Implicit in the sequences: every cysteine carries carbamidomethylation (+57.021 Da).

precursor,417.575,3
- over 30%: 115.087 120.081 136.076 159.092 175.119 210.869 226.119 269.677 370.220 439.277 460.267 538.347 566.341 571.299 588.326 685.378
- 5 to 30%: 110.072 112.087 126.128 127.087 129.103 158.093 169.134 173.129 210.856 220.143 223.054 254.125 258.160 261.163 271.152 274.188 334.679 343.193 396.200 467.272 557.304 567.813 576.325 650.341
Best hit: VNRPVPQWVR, confident, 99%
Monoisotopic mass: 1249.7044 Da | Bonds covered: 8 of 9 | Residues the ladder does not order: N2-R3
Ions assigned: y1 = 175.119, a5 = 538.347, y3 = 460.267, b5 = 566.341, y5 = 685.378, b3 = 370.220, y4 = 588.326, a4 = 439.277, imm W = 159.092, int(PQ) = 226.119, y4-NH3 = 571.299, y9++ = 576.325, b4 = 467.272, y2 = 274.188, y5++ = 343.193, y1-NH3 = 158.093, int(NR) = 271.152, imm R-NH3 = 112.087, y5-NH3++ = 334.679, y9-NH3++ = 567.813

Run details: The sample analysed here came from Macrostomum lignano. Conditions of this sample: strain: DV1. The digestion used trypsin. These are HCD spectra acquired on Q Exactive.